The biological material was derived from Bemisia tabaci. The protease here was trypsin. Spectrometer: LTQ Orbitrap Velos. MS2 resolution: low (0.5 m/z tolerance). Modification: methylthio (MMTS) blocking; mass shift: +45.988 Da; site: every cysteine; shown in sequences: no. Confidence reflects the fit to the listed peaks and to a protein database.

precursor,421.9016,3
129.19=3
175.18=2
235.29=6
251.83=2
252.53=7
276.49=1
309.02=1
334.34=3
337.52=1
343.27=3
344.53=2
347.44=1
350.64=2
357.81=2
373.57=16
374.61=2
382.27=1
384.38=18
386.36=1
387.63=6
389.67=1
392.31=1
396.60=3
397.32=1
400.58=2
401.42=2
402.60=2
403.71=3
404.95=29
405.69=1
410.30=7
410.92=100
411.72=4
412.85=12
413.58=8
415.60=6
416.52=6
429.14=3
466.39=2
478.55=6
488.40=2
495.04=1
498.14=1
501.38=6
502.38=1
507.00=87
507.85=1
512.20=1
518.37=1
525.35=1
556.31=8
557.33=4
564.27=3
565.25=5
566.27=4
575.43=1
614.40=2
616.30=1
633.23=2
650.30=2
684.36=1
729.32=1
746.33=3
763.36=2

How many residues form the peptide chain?
11 amino acid residues.

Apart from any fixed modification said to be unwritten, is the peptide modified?
The answer is no.

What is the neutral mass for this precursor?
That works out to 1262.683 Da: (m/z − 1.00728) × 3.

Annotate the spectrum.
mz,ion
373.57,y3
429.14,y7^2
478.55,y8^2
507.00,y9^2
384.38,y10^3
252.53,b2
374.61,y3 M+1

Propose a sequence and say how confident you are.
1) NHGVNQLKPTR | 0.99